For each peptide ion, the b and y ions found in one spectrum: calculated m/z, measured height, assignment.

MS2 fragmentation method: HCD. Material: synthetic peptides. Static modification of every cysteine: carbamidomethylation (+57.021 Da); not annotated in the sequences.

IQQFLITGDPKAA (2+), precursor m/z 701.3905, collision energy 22
242.150[999] "b2"; 370.208[444] "b3"; 386.240[999] "y4"; 517.277[222] "b4"; 558.288[444] "y6";
580.819[222] "y11++"; 630.361[555] "b5"; 644.848[222] "y12++"; 656.867[444] "b12++"; 659.336[777] "y7";
743.445[444] "b6"; 772.420[777] "y8"; 844.493[222] "b7"; 885.504[333] "y9"; 1016.541[333] "b9";
1032.572[555] "y10"; 1160.631[888] "y11"

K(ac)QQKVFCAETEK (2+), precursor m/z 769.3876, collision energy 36
147.113[569] "y1"; 276.155[310] "y2"; 299.171[999] "b2"; 377.203[529] "y3"; 427.230[480] "b3";
506.246[230] "y4"; 555.325[210] "b4"; 577.283[270] "y5"; 654.393[320] "b5"; 737.313[300] "y6";
801.462[110] "b6"; 884.382[849] "y7"; 983.450[509] "y8"; 1111.545[350] "y9"; 1161.572[90] "b9";
1239.604[330] "y10"

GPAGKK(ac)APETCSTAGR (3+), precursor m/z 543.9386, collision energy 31
155.081[420] "b2"; 175.119[50] "y1"; 226.119[170] "b3"; 232.140[70] "y2"; 283.140[30] "b4";
303.178[160] "y3"; 326.148[120] "y6++"; 326.692[130] "b7++"; 375.219[180] "b8++"; 376.671[130] "y7++";
404.225[310] "y4"; 411.235[120] "b5"; 439.740[200] "b9++"; 489.719[410] "y9++"; 490.264[70] "b10++";
491.257[839] "y5"; 570.279[40] "b11++"; 581.341[80] "b6"; 651.288[779] "y6"; 652.378[699] "b7";
674.338[50] "y12++"; 702.849[220] "y13++"; 738.367[370] "y14++"; 752.336[999] "y7"; 878.473[140] "b9";
881.378[210] "y8"; 978.431[450] "y9"; 1049.468[110] "y10"; 1219.574[60] "y11"

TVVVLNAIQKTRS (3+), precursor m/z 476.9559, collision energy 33
106.050[40] "y1"; 201.123[919] "b2"; 262.151[80] "y2"; 300.192[120] "b3"; 363.199[170] "y3";
366.722[40] "y6++"; 402.240[110] "y7++"; 459.262[480] "y8++"; 491.294[230] "y4"; 512.344[20] "b5";
515.804[999] "y9++"; 565.338[689] "y10++"; 614.872[939] "y11++"; 619.352[549] "y5"; 664.406[30] "y12++";
732.436[410] "y6"; 803.473[310] "y7"; 917.516[609] "y8"; 1030.600[480] "y9"; 1129.669[40] "y10"

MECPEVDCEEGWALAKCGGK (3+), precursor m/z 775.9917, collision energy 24
147.113[10] "y1"; 261.090[150] "b2"; 421.121[320] "b3"; 421.186[20] "y4"; 524.274[10] "y10++";
620.318[30] "y6"; 647.216[20] "b5"; 733.332[30] "y13++"; 733.403[20] "y7"; 746.285[10] "b6";
790.845[80] "y14++"; 804.440[30] "y8"; 840.379[50] "y15++"; 904.901[50] "y16++"; 953.427[999] "y17++";
1033.442[330] "y18++"; 1047.540[20] "y10"; 1097.964[60] "y19++"

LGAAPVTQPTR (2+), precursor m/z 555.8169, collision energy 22
171.113[50] "b2"; 242.150[320] "b3"; 313.187[619] "b4"; 373.219[110] "y3"; 399.727[529] "y7++";
410.240[20] "b5"; 435.246[180] "y8++"; 470.764[50] "y9++"; 499.275[40] "y10++"; 501.278[40] "y4";
509.308[40] "b6"; 602.326[80] "y5"; 610.356[20] "b7"; 701.394[30] "y6"; 738.414[40] "b8";
798.447[999] "y7"; 869.484[50] "y8"; 940.521[20] "y9"; 997.543[30] "y10"

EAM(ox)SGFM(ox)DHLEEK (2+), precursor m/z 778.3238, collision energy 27
147.113[296] "y1"; 201.087[74] "b2"; 276.155[555] "y2"; 348.122[222] "b3"; 405.198[259] "y3";
518.282[296] "y4"; 532.740[37] "y8++"; 561.250[148] "y9++"; 604.766[185] "y10++"; 655.341[296] "y5";
678.284[999] "y11++"; 713.802[370] "y12++"; 770.368[222] "y6"; 917.403[259] "y7"; 1038.366[74] "b9";
1064.472[185] "y8"; 1121.493[555] "y9"; 1151.450[111] "b10"; 1208.525[777] "y10"; 1280.492[222] "b11";
1355.561[74] "y11"; 1409.535[74] "b12"

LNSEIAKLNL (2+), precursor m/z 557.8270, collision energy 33
132.102[110] "y1"; 228.134[999] "b2"; 246.145[160] "y2"; 315.166[210] "b3"; 359.229[90] "y3";
444.209[150] "b4"; 487.324[470] "y4"; 492.280[90] "b9++"; 558.361[879] "y5"; 671.445[529] "y6";
756.425[260] "b7"; 800.488[220] "y7"; 869.509[160] "b8"; 887.520[460] "y8"; 983.552[80] "b9";
1001.563[110] "y9"

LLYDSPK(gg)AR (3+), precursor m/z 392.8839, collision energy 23
175.119[70] "y1"; 227.175[460] "b2"; 246.156[220] "y2"; 293.177[500] "y4++"; 336.693[490] "y5++";
394.206[80] "y6++"; 475.738[999] "y7++"; 488.294[190] "y3"; 505.266[70] "b4"; 532.280[410] "y8++";
585.347[539] "y4"; 592.298[50] "b5"; 672.379[579] "y5"; 787.406[450] "y6"; 950.469[50] "y7"

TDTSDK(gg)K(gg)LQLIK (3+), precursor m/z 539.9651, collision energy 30
147.113[749] "y1"; 217.082[999] "b2"; 260.197[320] "y2"; 318.130[50] "b3"; 373.281[210] "y3";
501.340[250] "y4"; 549.853[160] "y7++"; 607.367[120] "y8++"; 614.424[300] "y5"; 650.883[230] "y9++";
701.407[460] "y10++"; 758.920[180] "y11++"; 856.561[150] "y6"

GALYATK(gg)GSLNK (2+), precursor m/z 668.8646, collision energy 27
129.066[30] "b2"; 147.113[60] "y1"; 242.150[500] "b3"; 261.156[120] "y2"; 374.240[40] "y3";
405.213[110] "b4"; 431.243[60] "y7++"; 461.272[70] "y4"; 466.762[50] "y8++"; 476.250[120] "b5";
518.293[370] "y5"; 548.293[440] "y9++"; 577.298[40] "b6"; 604.835[240] "y10++"; 640.354[100] "y11++";
760.431[230] "y6"; 819.436[110] "b7"; 861.479[639] "y7"; 876.457[30] "b8"; 932.516[999] "y8";
963.489[30] "b9"; 1076.573[50] "b10"; 1095.579[509] "y9"; 1190.616[50] "b11"; 1208.663[50] "y10"

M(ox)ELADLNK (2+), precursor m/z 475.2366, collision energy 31
147.113[310] "y1"; 261.156[490] "y2"; 277.085[519] "b2"; 337.198[20] "y6++"; 374.240[490] "y3";
390.169[370] "b3"; 461.206[30] "b4"; 489.267[360] "y4"; 560.304[999] "y5"; 576.233[80] "b5";
673.388[769] "y6"; 689.317[10] "b6"; 802.430[200] "y7"

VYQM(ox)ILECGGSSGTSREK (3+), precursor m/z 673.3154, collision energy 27
147.113[20] "y1"; 263.139[290] "b2"; 382.698[10] "y7++"; 391.198[140] "b3"; 454.725[10] "y9++";
483.236[80] "y10++"; 538.233[120] "b4"; 563.251[200] "y11++"; 651.317[130] "b5"; 677.358[50] "y6";
684.315[569] "y13++"; 740.857[490] "y14++"; 764.401[80] "b6"; 814.374[639] "y15++"; 851.422[30] "y8";
878.404[999] "y16++"; 893.444[20] "b7"; 908.443[210] "y9"; 959.935[270] "y17++"; 965.465[60] "y10";
1125.495[50] "y11"